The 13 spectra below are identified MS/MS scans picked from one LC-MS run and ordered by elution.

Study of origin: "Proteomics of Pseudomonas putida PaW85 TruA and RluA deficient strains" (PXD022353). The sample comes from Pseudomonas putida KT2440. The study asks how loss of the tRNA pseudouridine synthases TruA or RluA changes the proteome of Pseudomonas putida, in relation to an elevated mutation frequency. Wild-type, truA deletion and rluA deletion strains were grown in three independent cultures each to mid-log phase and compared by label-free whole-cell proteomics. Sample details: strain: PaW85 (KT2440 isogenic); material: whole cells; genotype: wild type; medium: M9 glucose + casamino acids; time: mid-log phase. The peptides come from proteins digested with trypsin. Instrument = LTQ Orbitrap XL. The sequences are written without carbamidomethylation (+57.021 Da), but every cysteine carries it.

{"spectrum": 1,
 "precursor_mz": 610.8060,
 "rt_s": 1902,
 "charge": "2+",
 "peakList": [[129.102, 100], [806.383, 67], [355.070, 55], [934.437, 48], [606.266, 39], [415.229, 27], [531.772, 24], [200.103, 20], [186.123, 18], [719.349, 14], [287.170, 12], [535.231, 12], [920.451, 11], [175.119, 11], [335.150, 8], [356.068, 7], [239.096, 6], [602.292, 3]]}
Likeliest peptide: TGKQSIAAECR
Certainty: 0.99
Other contenders: n/a
Fragment assignments:
m/z 175.119: y1
m/z 186.123: internal GK
m/z 287.170: b3
m/z 335.150: y2
m/z 415.229: b4
m/z 531.772: y9++
m/z 535.231: y4
m/z 602.292: prec-NH3++
m/z 606.266: y5
m/z 719.349: y6
m/z 806.383: y7
m/z 934.437: y8

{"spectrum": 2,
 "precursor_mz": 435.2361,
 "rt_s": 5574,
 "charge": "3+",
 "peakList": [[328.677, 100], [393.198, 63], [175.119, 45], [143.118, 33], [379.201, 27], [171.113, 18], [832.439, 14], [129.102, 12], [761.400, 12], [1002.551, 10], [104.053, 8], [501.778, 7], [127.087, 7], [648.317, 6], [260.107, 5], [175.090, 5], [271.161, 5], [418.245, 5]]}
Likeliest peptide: VAMGLALEEKDK
Certainty: 0.90
Other contenders: n/a
Fragment assignments:
m/z 104.053: imm. M
m/z 129.102: y1-H2O
m/z 143.118: a2
m/z 171.113: b2
m/z 260.107: internal AMG
m/z 501.778: y9++
m/z 648.317: y5
m/z 761.400: y6
m/z 832.439: y7
m/z 1002.551: y9

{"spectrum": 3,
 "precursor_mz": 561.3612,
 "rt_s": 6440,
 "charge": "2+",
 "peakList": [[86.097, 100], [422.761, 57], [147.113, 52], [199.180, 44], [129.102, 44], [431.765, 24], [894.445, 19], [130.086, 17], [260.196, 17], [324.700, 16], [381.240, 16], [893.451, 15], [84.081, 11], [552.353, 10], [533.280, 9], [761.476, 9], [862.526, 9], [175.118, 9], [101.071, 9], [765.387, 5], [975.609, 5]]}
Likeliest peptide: GRLHLALTLK
Certainty: 0.90
Other contenders: n/a
Fragment assignments:
m/z 84.081: imm. K-NH3
m/z 86.097: imm. L/I
m/z 129.102: y1-H2O
m/z 130.086: y1-NH3
m/z 147.113: y1
m/z 260.196: y2
m/z 324.700: b6++
m/z 381.240: b7++
m/z 422.761: b8-H2O++
m/z 431.765: b8++
m/z 552.353: prec-H2O++
m/z 761.476: b7
m/z 862.526: b8
m/z 975.609: b9

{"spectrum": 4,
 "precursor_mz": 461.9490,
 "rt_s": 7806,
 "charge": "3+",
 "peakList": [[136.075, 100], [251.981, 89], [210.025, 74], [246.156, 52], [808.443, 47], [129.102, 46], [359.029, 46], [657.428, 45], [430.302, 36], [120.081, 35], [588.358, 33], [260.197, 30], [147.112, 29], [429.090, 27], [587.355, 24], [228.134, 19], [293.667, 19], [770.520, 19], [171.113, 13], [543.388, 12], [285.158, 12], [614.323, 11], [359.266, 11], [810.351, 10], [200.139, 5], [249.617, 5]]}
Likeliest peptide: SKNQGVLNIAVLK
Certainty: 0.90
Other contenders: SKNQGVLNIAVIK - 0.05
The sequence fits with Ile and with Leu.
Fragment assignments (best match):
m/z 129.102: y1-H2O
m/z 147.112: y1
m/z 249.617: b5-NH3++
m/z 260.197: y2
m/z 285.158: internal QGV
m/z 359.266: y3
m/z 430.302: y4
m/z 543.388: y5
m/z 614.323: b6
m/z 657.428: y6
m/z 770.520: y7

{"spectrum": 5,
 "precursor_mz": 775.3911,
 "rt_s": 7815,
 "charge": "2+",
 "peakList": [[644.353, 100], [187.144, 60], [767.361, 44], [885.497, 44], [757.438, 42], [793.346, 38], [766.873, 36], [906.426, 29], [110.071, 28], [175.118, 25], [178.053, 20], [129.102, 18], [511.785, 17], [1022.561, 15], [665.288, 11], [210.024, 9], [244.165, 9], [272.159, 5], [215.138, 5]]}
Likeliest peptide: (pyro)-QTVSEHQLPLQMR
Certainty: 0.90
Other contenders: n/a
Fragment assignments:
m/z 110.071: imm. H
m/z 175.118: y1
m/z 511.785: y8++
m/z 644.353: y5
m/z 665.288: b6
m/z 757.438: y6
m/z 766.873: prec-NH3++
m/z 793.346: b7
m/z 885.497: y7
m/z 906.426: b8
m/z 1022.561: y8

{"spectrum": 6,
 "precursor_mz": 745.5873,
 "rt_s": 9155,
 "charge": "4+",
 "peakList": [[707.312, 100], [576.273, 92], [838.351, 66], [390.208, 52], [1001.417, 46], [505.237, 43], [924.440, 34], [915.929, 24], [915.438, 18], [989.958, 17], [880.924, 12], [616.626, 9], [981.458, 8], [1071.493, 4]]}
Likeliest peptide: VIDREGKEVEQESFNSMYMMADSGAR
Certainty: 0.90
Other contenders: n/a
Fragment assignments:
m/z 390.208: y4
m/z 505.237: y5
m/z 576.273: y6
m/z 616.626: b16+++
m/z 707.312: y7
m/z 838.351: y8
m/z 880.924: b15++
m/z 915.438: b16-H2O++
m/z 915.929: b16-NH3++
m/z 924.440: b16++
m/z 989.958: b17++
m/z 1001.417: y9
m/z 1071.493: b18++

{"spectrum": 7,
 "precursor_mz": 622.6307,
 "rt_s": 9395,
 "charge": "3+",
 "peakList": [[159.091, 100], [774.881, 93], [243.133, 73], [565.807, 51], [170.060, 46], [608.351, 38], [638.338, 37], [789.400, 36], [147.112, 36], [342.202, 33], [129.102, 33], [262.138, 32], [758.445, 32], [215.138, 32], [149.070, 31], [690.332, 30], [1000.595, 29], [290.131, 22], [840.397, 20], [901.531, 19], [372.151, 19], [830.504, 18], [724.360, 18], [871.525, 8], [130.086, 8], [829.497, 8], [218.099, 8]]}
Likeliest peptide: WMTGDWGGTRTELLDK
Certainty: 0.90
Other contenders: n/a
Fragment assignments:
m/z 129.102: y1-H2O
m/z 130.086: y1-NH3
m/z 147.112: y1
m/z 159.091: imm. W
m/z 215.138: internal EL-CO
m/z 243.133: internal EL
m/z 262.138: y2
m/z 290.131: a2
m/z 342.202: internal LLD
m/z 638.338: y11++
m/z 724.360: y13++
m/z 774.881: y14++
m/z 840.397: y15++

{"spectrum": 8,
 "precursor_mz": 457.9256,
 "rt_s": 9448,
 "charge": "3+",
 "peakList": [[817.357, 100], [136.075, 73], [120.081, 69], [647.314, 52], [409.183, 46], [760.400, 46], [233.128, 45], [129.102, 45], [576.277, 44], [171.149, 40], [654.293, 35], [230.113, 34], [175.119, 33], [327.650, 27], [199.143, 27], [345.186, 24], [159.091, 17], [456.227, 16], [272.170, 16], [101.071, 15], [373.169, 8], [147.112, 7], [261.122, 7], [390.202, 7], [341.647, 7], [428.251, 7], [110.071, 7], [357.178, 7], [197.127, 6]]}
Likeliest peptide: VVTQLALAWQDK
Certainty: 0.99
Other contenders: n/a
Fragment assignments:
m/z 101.071: imm. Q
m/z 129.102: y1-H2O
m/z 147.112: y1
m/z 159.091: imm. W
m/z 171.149: a2
m/z 199.143: b2
m/z 373.169: y3-NH3
m/z 390.202: y3
m/z 428.251: b4
m/z 576.277: y4
m/z 647.314: y5
m/z 760.400: y6

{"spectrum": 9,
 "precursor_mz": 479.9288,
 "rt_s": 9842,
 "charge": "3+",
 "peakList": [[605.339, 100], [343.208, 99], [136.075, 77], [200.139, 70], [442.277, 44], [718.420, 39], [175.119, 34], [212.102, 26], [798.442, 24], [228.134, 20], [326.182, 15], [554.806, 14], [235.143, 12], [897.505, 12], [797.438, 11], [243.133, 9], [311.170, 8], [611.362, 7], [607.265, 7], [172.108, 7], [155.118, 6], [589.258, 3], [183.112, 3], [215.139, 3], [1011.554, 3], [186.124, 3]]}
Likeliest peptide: LEYNSLLYVPAR
Certainty: 0.99
Other contenders: n/a
Fragment assignments:
m/z 136.075: imm. Y
m/z 172.108: y3++
m/z 175.119: y1
m/z 215.139: a2
m/z 243.133: b2
m/z 326.182: y3-NH3
m/z 343.208: y3
m/z 442.277: y4
m/z 589.258: b5-H2O
m/z 605.339: y5
m/z 607.265: b5
m/z 718.420: y6

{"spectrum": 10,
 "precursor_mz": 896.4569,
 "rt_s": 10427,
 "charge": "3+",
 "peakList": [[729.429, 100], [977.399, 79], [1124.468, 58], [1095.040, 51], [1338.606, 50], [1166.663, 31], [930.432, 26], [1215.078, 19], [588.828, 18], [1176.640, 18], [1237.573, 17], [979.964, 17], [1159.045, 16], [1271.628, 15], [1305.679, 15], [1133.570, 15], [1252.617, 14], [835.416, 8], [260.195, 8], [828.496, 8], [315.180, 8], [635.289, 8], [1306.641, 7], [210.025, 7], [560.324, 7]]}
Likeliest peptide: IAWKHDVQCMIEGPGHVPMQLIK
Certainty: 0.90
Other contenders: n/a
Fragment assignments:
m/z 260.195: y2
m/z 315.180: internal WK
m/z 560.324: y10++
m/z 588.828: y11++
m/z 635.289: b10++
m/z 729.429: y6
m/z 828.496: y7
m/z 930.432: b16++
m/z 979.964: b17++
m/z 1095.040: y19++
m/z 1176.640: y11
m/z 1305.679: y12

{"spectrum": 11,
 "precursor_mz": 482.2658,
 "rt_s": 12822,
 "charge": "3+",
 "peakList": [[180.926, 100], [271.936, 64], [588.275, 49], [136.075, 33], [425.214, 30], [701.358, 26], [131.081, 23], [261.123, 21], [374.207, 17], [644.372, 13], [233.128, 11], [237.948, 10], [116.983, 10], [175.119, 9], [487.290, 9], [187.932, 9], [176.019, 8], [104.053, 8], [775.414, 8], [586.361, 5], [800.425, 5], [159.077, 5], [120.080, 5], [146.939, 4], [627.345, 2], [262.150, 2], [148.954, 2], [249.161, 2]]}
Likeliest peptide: SAPYILVLYYSR
Certainty: 0.99
Other contenders: n/a
Fragment assignments:
m/z 131.081: a2
m/z 136.075: imm. Y
m/z 159.077: b2
m/z 175.119: y1
m/z 262.150: y2
m/z 374.207: internal PYI
m/z 425.214: y3
m/z 487.290: internal PYIL
m/z 586.361: internal PYILV
m/z 588.275: y4
m/z 627.345: b6-H2O
m/z 701.358: y5
m/z 800.425: y6

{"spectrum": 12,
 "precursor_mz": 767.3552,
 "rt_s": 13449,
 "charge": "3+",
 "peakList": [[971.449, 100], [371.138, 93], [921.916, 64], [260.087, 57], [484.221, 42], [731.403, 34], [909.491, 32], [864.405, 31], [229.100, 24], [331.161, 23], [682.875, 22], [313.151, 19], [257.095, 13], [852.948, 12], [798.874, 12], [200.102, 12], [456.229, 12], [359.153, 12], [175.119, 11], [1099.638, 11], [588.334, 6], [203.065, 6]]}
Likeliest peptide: SDGVVDMSMLEFSIRDDLDR
Certainty: 0.90
Other contenders: n/a
Fragment assignments:
m/z 175.119: y1
m/z 203.065: b2
m/z 260.087: b3
m/z 331.161: a4
m/z 359.153: b4
m/z 798.874: y13++
m/z 864.405: y14++
m/z 921.916: y15++
m/z 971.449: y16++

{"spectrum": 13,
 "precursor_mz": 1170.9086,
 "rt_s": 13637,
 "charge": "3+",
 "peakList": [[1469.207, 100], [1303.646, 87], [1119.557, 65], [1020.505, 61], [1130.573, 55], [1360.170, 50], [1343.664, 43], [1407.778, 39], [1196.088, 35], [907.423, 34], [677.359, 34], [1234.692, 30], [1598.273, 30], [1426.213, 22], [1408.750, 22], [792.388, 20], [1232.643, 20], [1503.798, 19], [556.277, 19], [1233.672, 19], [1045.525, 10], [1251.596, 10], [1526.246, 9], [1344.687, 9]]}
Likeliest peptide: STGAGSISMLSQMGINTDQQTGLLVLDDTKWDK
Certainty: 0.90
Other contenders: n/a
Fragment assignments:
m/z 556.277: b7-H2O
m/z 677.359: y5
m/z 792.388: y6
m/z 907.423: y7
m/z 1020.505: y8
m/z 1045.525: y18++
m/z 1119.557: y9
m/z 1130.573: y20++
m/z 1196.088: y21++
m/z 1232.643: y10
m/z 1251.596: y22-NH3++
m/z 1303.646: y23++
m/z 1360.170: y24++
m/z 1469.207: y26++
m/z 1503.798: y13